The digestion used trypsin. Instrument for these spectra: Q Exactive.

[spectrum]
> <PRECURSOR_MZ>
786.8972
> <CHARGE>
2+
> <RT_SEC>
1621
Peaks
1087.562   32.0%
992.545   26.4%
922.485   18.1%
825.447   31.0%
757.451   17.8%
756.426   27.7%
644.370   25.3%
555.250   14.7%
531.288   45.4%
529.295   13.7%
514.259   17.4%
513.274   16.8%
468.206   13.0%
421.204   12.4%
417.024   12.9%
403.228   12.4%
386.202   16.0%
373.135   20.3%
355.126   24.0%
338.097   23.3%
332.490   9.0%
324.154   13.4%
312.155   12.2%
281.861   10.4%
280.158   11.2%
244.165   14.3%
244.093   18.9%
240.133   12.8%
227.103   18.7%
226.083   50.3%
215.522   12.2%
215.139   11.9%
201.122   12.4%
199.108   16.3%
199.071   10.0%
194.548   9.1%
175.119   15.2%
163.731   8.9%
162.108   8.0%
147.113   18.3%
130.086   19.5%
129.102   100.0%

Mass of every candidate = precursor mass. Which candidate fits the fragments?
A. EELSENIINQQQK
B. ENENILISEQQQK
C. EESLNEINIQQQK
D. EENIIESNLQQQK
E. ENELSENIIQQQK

Answer: E, ENELSENIIQQQK. The b and y ions that match come to 3 for A, 5 for B, 4 for C, 6 for D and 8 for E.

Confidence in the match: near certain
Labelled peaks:
129.102 → y1-H2O
130.086 → y1-NH3
147.113 → y1
201.122 → int LS
226.083 → b2-H2O
244.093 → b2
355.126 → b3-H2O
373.135 → b3
386.202 → y3-NH3
403.228 → y3
468.206 → b4-H2O
513.274 → y4-H2O
514.259 → y4-NH3
531.288 → y4
644.370 → y5
757.451 → y6
1087.562 → y9